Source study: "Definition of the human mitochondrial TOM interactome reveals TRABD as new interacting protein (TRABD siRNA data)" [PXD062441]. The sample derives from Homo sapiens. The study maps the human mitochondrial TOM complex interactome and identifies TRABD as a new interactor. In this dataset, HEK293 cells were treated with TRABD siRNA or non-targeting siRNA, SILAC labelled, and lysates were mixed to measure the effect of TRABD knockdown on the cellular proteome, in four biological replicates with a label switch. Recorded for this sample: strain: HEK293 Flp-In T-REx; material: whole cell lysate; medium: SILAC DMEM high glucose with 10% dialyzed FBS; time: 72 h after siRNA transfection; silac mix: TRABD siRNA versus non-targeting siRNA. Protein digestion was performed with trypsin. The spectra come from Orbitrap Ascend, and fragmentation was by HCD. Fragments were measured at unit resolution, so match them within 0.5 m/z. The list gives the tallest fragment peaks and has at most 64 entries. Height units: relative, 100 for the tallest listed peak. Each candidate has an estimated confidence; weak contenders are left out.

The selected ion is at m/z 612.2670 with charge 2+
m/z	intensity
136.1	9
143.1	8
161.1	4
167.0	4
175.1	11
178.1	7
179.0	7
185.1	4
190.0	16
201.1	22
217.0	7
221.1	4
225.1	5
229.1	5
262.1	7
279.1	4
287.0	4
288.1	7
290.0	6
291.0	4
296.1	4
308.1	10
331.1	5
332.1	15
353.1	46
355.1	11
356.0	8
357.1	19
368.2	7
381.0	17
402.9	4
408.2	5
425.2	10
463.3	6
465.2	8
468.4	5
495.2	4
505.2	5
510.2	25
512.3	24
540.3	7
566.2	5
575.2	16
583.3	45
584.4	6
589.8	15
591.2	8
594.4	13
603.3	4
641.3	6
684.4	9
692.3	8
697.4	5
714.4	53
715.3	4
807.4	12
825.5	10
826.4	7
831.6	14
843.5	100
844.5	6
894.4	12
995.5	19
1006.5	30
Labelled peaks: 175.1: y1, 288.1: y2, 425.2: y3, 512.3: y4, 583.3: y5, 714.4: y6, 843.5: y7, 1006.5: y8, 381.0: b2, 510.2: b3, 641.3: b4, 408.2: y3-NH3, 697.4: y6-NH3, 825.5: y7-H2O, 190.0: a1, 353.1: a2, 603.3: p-H2O^2, 136.1: immonium Y, 584.4: y5 iso1, 715.3: y6 iso1, 844.5: y7 iso1
Proposed peptide: [Carbamidomethyl]-C[Carbamidomethyl]YEMASHLR
How sure: more likely than not